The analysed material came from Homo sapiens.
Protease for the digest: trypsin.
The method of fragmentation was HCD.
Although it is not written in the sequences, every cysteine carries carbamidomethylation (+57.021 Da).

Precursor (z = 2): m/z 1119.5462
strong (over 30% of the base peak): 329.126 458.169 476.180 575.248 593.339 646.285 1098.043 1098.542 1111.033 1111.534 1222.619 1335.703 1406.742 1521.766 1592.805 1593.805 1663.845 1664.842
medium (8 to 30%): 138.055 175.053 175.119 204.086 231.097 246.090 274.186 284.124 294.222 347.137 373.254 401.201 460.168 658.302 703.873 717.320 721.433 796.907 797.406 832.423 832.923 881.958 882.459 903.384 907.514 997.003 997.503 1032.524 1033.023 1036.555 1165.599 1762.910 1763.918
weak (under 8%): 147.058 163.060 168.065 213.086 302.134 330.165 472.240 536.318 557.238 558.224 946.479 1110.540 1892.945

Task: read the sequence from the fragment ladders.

In neutral form, the 2+ precursor at m/z 1119.5462 has a mass of 2237.078 Da.

y series read C-terminus first; origin at water plus a proton (19.018):
y1 175.119: +156.101 = R
y2 274.186: +99.067 = V
y3 373.254: +99.068 = V
y4 536.318: +163.064 = Y
y5 593.339: +57.021 = G
y6 721.433: +128.094 = K
y7 907.514: +186.081 = W
y8 1036.555: +129.041 = E
y9 1165.599: +129.044 = E
y10 1222.619: +57.020 = G
y11 1335.703: +113.084 = L/I
y12 1406.742: +71.039 = A
y13 1521.766: +115.024 = D
y14 1592.805: +71.039 = A
y15 1663.845: +71.040 = A
y16 1762.910: +99.065 = V
Last y -> MH+ (whole peptide): 475.18 = an unread stretch

Reading the b ions from the N-terminus, with a proton (1.007) as the start:
b ion 175.053: +174.046 = a mass that would fit S + S
b ion 246.090: +71.037 = A
b ion 347.137: +101.047 = T
b ion 476.180: +129.043 = E
b ion 575.248: +99.068 = V
b ion 646.285: +71.037 = A
b ion 717.320: +71.035 = A
b ion 903.384: +186.064 = a gap that may be W, or A + D, or E + G (this step gives no order)

Sequence with mass gaps: {174.046}ATEVAADALGEEWKGYVVR. Read L as L or I.

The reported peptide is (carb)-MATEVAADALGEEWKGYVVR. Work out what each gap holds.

174.046 Da is (carb)-M, whose residues add up to 174.046.
Total: 2237.079 Da calculated, 2237.078 Da from the precursor.

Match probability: 99%
Peaks accounted for:
mz,ion
175.119,y1
274.186,y2
373.254,y3
536.318,y4
593.339,y5
721.433,y6
907.514,y7
1036.555,y8
1165.599,y9
1222.619,y10
1335.703,y11
1406.742,y12
703.873,y12^2
1521.766,y13
1592.805,y14
796.907,y14^2
1663.845,y15
832.423,y15^2
1762.910,y16
881.958,y16^2
946.479,y17^2
997.003,y18^2
1032.524,y19^2
175.053,b1
246.090,b2
347.137,b3
476.180,b4
575.248,b5
646.285,b6
717.320,b7
903.384,b9
329.126,b3-H2O
458.169,b4-H2O
557.238,b5-H2O
147.058,a1
1110.540,prec-H2O^2
1111.033,prec-NH3^2
213.086,internal-TE-H2O
231.097,internal-TE
284.124,internal-ATE-H2O
302.134,internal-ATE
330.165,internal-TEV
401.201,internal-ATEV
797.406,y14^2 M+1
832.923,y15^2 M+1
882.459,y16^2 M+1
997.503,y18^2 M+1
1033.023,y19^2 M+1
1111.534,prec-NH3^2 M+1
1593.805,y14 M+1
1664.842,y15 M+1
1763.918,y16 M+1